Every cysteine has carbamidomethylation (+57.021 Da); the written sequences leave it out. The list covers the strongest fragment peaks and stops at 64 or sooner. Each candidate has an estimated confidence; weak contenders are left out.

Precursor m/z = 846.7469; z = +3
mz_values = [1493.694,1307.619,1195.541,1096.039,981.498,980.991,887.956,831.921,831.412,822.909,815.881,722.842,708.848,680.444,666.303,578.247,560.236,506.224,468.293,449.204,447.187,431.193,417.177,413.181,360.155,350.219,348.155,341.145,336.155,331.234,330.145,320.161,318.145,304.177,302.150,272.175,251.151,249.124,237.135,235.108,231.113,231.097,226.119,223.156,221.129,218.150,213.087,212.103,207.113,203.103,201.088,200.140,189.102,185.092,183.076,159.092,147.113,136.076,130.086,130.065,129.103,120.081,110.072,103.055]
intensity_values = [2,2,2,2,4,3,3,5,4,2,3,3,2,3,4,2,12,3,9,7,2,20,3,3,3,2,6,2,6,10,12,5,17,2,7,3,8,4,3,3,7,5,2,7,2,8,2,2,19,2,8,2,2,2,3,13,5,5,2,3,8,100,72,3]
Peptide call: (ac)-ASFTEWLNSGSYSRDDLVHIAK [99%]
Calculated monoisotopic mass: 2537.2187 Da
Bonds covered: 11 of 21
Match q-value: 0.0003
Neutral mass: 2537.219 Da
Stretches of unproven order: A1-S2, N8-D16, L17-V18
Fragment assignments: y1 147.113 | y2 218.150 | y3 331.234 | y4 468.293 | y6 680.444 | y15^2+ 831.412 | y16^2+ 887.956 | y17^2+ 980.991 | y19^2+ 1096.039 | b2 201.088 | b3 348.155 | b4 449.204 | b5 578.247 | y1-18 129.103 | y1-17 130.086 | y2-18 200.140 | y15-17^2+ 822.909 | b2-18 183.076 | b3-18 330.145 | b4-18 431.193 | b5-18 560.236 | a3 320.161 | internal-TE-28 203.103 | internal-SF-28 207.113 | internal-TE-18 213.087 | internal-FT-28 221.129 | internal-HI-28 223.156 | internal-TE 231.097 | internal-FT-18 231.113 | internal-SF 235.108 | internal-VH 237.135 | internal-FT 249.124 | internal-HI 251.151 | internal-SFT-18 318.145 | internal-SFT 336.155 | internal-LVH 350.219 | internal-TEW 417.177 | imm. H 110.072 | imm. F 120.081 | imm. Y 136.076 | imm. W 159.092 | y15^2+ isotope 831.921 | y17^2+ isotope 981.498

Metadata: Sampled organism(s): Macrostomum lignano. Experimental condition: strain: DV1. Proteolysis: trypsin. These are HCD spectra acquired on Q Exactive.